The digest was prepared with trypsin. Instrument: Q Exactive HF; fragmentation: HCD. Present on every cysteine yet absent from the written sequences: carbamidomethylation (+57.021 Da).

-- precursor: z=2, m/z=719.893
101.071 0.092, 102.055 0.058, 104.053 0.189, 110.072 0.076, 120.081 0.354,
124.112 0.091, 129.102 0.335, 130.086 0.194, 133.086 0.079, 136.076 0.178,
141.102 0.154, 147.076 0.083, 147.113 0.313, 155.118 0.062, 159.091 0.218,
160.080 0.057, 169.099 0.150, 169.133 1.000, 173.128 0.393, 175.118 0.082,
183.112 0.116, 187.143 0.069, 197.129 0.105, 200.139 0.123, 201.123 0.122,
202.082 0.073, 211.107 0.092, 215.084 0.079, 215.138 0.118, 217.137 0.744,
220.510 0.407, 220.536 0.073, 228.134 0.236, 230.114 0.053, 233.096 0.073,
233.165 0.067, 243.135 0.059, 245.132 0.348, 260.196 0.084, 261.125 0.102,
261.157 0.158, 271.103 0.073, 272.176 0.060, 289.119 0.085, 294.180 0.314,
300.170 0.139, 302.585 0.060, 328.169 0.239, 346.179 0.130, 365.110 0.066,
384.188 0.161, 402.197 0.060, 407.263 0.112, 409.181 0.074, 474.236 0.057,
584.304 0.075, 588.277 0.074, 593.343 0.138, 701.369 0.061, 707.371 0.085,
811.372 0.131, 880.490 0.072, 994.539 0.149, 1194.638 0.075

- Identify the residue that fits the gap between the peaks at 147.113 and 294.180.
  The separation is 147.067, consistent with phenylalanine (F) at residue mass 147.068.

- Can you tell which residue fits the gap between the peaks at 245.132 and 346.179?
  Gap of 101.047 observed, consistent with residue mass 101.048 for threonine (T).

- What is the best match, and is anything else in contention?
  LMTVNSSLWIFK - secure

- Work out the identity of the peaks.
  147.113 is y(1) | 294.180 is y(2) | 407.263 is y(3) | 593.343 is y(4) | 880.490 is y(7) | 994.539 is y(8) | 1194.638 is y(10) | 245.132 is b(2) | 346.179 is b(3) | 129.102 is y(1)-H2O | 130.086 is y(1)-NH3 | 328.169 is b(3)-H2O | 217.137 is a(2) | 402.197 is int TVNS | 474.236 is int SSLW | 104.053 is Imm-M | 120.081 is Imm-F | 159.091 is Imm-W

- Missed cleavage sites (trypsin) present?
  Zero.

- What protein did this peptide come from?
  26S proteasome regulatory subunit RPN1, putative (PF3D7_0205900, O96153), residues 399 to 410.

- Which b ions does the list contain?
  b2 and b3.

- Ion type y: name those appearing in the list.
  y1, y2, y3, y4, y7, y8 and y10.